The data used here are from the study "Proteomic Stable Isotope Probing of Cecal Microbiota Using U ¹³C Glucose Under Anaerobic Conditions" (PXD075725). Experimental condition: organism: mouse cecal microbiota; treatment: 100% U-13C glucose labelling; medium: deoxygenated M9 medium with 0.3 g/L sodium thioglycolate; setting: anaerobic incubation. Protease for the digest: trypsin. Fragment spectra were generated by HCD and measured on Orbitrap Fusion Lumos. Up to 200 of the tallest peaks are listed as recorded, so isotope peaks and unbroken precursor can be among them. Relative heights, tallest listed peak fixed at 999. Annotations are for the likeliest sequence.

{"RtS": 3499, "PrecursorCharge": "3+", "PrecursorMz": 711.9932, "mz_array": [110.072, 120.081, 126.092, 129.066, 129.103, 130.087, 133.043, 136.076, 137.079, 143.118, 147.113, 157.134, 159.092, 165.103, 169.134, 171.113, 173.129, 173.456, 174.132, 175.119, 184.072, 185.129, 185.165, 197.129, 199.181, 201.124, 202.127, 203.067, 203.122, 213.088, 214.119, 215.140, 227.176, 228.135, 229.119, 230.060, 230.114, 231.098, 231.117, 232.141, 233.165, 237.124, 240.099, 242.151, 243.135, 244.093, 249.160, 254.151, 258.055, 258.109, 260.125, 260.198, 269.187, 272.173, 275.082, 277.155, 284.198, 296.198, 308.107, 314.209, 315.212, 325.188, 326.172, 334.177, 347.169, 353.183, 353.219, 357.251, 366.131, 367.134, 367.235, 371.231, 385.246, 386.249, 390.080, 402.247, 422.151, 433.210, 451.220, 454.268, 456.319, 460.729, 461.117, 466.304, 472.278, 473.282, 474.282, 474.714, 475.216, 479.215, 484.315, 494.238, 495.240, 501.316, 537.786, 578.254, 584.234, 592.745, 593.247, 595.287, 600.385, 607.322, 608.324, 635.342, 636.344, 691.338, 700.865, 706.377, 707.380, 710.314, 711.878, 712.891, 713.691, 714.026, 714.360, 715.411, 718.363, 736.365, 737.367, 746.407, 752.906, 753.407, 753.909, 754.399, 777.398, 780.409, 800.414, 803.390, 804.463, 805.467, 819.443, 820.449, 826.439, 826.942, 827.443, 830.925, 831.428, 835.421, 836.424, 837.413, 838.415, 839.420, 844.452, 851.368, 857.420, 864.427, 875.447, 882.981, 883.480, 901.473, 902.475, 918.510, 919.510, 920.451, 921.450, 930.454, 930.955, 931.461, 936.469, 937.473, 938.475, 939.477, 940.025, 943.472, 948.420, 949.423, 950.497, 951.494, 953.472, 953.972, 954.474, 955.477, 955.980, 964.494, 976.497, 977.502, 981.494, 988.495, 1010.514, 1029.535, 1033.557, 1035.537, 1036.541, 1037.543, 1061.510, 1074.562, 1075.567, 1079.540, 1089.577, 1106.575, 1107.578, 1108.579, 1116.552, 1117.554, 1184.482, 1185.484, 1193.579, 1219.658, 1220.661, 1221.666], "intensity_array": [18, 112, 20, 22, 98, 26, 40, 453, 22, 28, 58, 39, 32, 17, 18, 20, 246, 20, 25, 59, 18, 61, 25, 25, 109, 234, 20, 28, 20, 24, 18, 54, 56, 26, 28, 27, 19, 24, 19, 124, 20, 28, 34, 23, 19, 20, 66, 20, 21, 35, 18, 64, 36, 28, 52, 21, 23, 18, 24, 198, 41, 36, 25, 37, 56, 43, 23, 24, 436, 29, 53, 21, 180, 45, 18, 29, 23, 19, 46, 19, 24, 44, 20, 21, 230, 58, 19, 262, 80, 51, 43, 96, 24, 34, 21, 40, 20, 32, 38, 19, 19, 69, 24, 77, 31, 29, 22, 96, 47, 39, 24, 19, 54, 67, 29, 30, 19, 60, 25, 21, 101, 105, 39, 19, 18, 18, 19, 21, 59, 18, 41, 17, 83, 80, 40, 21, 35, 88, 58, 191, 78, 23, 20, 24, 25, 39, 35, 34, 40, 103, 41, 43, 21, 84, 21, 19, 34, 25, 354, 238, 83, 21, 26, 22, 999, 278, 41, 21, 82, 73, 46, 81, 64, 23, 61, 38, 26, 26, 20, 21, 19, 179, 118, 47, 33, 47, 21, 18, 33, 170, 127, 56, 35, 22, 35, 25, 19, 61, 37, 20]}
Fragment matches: y1 +R 175.119; y2 +G 232.141; y3 +N(deam) 347.169; y4 +F 494.238; y5 +L 607.322; y6 +E 736.365; y7 +T 837.413; y8 +I 950.497; y9 +E 1079.540; y10 +N 1193.579; y12^2 +NK 718.363; y15^2 +FNY 930.454; b2 +C(cam)N 275.082; b3 +F 422.151; b9 1184.482; b9^2 592.745; b2-NH3 258.055; b9-NH3^2 584.234; a1 133.043; immonium F 120.081; immonium Y 136.076; immonium Y 13C 137.079; y4 13C 495.240; b9^2 13C 593.247; y5 13C 608.324; y6 13C 737.367; y7 13C 838.415; y7 13C2 839.420; y15^2 13C 930.955; y15^2 13C2 931.461; y8 13C 951.494; b9 13C 1185.484
Interpretation: C(cam)NFNYNKNEITELFN(deam)GR [0.98]
Modifications: carbamidomethylation on C1 and deamidation on N15
Molecular formula: C92H136N26O31S
Calculated monoisotopic mass: 2132.9586 Da
Error: -0.4 ppm
Intensity explained: 16%
Bond coverage: 13 of 16
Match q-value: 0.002
Observed mass: 2132.958 Da